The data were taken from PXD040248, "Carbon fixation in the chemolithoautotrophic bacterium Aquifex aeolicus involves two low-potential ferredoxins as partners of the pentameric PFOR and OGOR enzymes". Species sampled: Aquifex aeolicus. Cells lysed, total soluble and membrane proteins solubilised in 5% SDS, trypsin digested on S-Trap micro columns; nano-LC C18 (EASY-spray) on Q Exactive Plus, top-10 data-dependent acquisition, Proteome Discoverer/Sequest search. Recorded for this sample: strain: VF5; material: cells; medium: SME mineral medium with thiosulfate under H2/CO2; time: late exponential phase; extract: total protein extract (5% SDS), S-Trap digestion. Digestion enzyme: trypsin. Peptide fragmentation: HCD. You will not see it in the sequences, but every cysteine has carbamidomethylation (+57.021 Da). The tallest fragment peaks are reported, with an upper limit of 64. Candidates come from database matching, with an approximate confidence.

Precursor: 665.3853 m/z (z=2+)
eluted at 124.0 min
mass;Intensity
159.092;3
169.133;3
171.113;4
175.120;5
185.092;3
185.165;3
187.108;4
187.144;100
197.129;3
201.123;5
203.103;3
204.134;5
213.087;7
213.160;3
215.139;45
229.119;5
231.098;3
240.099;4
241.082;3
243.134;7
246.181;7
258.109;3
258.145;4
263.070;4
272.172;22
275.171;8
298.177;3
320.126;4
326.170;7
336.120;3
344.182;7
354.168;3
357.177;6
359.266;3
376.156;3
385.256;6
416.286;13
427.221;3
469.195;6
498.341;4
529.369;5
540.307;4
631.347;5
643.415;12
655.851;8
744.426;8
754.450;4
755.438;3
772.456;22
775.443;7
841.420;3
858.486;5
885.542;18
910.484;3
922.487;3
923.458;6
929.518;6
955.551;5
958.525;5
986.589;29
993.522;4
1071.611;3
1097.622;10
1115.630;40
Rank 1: TLETLENIGLVK
Posterior probability: 99%
Modified residues: none | Chemical formula: C59H104N14O20 | Monoisotopic mass: 1328.7551 Da | Precursor error: +0.7 ppm | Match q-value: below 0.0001 | Protein match: Transcriptional regulator (FurR family) (furR1, O67261) | Organism: Aquifex aeolicus | Precursor neutral mass: 1328.756 Da | Order not fixed by the main ion series: T1-L2, V11-K12
Identified fragments:
246.181  y2
359.266  y3
416.286  y4
529.369  y5
643.415  y6
772.456  y7
885.542  y8
986.589  y9
1115.630  y10
215.139  b2
344.182  b3
754.450  y7-H2O
1097.622  y10-H2O
197.129  b2-H2O
326.170  b3-H2O
427.221  b4-H2O
540.307  b5-H2O
187.144  a2
171.113  IG internal
185.165  LV-CO internal
203.103  ET-CO internal
213.087  ET-H2O internal
213.160  LV internal
231.098  ET internal
243.134  LE internal
357.177  LEN internal
Likely also present: QELDVLNEIAGK (2+, m/z 664.86): y2 204.134, b2 258.109, y3 275.171, y7 744.426, y9 958.525, y10 1071.611